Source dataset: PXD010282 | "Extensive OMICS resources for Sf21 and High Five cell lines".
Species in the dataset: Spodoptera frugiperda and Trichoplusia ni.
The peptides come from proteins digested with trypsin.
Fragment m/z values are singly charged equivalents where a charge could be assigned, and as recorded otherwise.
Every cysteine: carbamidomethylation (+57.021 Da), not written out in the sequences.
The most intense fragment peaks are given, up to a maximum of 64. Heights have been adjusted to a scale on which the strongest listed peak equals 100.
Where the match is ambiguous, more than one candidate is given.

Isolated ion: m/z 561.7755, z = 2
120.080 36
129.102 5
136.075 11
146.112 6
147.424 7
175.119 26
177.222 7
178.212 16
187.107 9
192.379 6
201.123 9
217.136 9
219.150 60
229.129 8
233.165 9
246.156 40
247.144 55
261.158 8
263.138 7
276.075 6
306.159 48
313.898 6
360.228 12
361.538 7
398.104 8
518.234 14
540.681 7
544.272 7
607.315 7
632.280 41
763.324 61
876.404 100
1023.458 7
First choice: VFLMNPDMR
Confidence: 0.99
Could also be: none found
Theoretical neutral mass: 1121.5362 Da; Explained intensity: 71%; Cleavages seen: 6 of 8; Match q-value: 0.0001; Measured neutral mass: 1121.536 Da
Fragment matches: 175.119 = y1 | 306.159 = y2 | 518.234 = y4 | 632.280 = y5 | 763.324 = y6 | 876.404 = y7 | 247.144 = b2 | 360.228 = b3 | 219.150 = a2 | 233.165 = int FL-28 | 261.158 = int FL | 120.080 = F immonium